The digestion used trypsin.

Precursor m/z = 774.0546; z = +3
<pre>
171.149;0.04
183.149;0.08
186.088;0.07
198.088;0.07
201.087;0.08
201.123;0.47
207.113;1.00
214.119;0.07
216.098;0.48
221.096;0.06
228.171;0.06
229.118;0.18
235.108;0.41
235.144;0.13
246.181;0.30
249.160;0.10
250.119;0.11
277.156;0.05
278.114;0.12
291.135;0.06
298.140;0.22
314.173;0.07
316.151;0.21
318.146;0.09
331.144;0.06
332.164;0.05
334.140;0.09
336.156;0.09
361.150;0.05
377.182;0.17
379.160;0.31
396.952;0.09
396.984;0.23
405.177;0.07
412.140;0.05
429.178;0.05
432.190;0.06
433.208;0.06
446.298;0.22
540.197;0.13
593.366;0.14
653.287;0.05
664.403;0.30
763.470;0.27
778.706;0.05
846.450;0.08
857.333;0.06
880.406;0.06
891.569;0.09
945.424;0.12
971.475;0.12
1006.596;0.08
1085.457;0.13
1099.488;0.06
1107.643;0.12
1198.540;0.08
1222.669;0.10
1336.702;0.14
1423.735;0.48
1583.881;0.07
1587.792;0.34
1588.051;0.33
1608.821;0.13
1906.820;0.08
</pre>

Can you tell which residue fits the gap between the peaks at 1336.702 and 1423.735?
Taking the difference yields 87.033, in agreement with serine (S), residue mass 87.032.

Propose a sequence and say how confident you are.
1. AYTNYVNASNDTDKVAFSIVK (confidence 0.99)

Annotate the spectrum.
[(186.09, "internal NA"), (198.09, "internal TN-H2O"), (201.12, "internal SI"), (207.11, "a2"), (214.12, "internal VN"), (216.10, "internal TN"), (228.17, "y2-H2O"), (235.11, "b2"), (246.18, "y2"), (250.12, "internal NY-CO"), (278.11, "internal NY"), (318.15, "b3-H2O"), (336.16, "b3"), (361.15, "internal YTN-H2O"), (377.18, "internal NYV"), (379.16, "internal YTN"), (432.19, "b4-H2O"), (446.30, "y4"), (593.37, "y5"), (664.40, "y6"), (763.47, "y7"), (891.57, "y8"), (1006.60, "y9"), (1107.64, "y10"), (1222.67, "y11"), (1336.70, "y12"), (1423.74, "y13"), (1608.82, "y15")]

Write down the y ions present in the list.
y2, y4, y5, y6, y7, y8, y9, y10, y11, y12, y13 and y15.

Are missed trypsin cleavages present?
Total missed: 1 (after K14).

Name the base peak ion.
The identity of the m/z 207.113 peak is a2: the first 2 residues (AY), charge 1+, minus CO.

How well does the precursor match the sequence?
The calculated value is m/z 774.0534, and the resulting error is +1.6 ppm.